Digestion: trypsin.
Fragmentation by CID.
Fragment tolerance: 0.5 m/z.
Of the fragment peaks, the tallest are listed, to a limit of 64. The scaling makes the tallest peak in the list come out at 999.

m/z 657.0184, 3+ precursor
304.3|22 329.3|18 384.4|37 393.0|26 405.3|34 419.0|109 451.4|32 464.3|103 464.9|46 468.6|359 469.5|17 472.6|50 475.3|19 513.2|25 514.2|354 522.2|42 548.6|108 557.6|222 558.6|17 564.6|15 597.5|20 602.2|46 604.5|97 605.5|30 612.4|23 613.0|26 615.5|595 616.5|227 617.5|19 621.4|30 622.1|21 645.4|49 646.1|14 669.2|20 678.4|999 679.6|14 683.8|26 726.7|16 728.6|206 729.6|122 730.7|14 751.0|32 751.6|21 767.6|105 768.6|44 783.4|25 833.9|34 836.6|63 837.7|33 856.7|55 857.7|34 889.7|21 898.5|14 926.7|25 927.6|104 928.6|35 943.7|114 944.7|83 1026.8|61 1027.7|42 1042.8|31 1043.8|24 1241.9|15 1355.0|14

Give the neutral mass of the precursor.
Taking the proton mass 1.00728 off the m/z and then multiplying by 3 gives 1968.033 Da.

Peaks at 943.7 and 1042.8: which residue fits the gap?
Difference 99.1, in line with valine (V) (residue mass 99.1).

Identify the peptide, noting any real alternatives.
[+304.2071]-DLAYC[+57.0215]VSQLPLTER (99%)

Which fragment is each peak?
304.3 = y_2, 405.3 = y_3, 472.6 = y_8^2, 514.2 = b_6^2, 522.2 = y_9^2, 548.6 = b_7-18^2, 557.6 = b_7^2, 602.2 = y_10^2, 604.5 = b_3, 605.5 = b_3 M+1, 615.5 = y_5, 616.5 = y_5 M+1, 683.8 = y_11^2, 728.6 = y_6, 729.6 = y_6 M+1, 767.6 = b_4, 768.6 = b_4 M+1, 856.7 = y_7, 857.7 = y_7 M+1, 927.6 = b_5, 928.6 = b_5 M+1, 943.7 = y_8, 944.7 = y_8 M+1, 1026.8 = b_6, 1027.7 = b_6 M+1, 1042.8 = y_9, 1043.8 = y_9 M+1, 1241.9 = b_8

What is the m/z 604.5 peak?
The peak at m/z 604.5 comes from b_3, that is, the first 3 residues (DLA), charge 1+.

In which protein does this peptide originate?
Condensin complex subunit 1 (NCAPD2, Q15021), residues 1225 to 1238.

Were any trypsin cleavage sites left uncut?
Zero missed sites.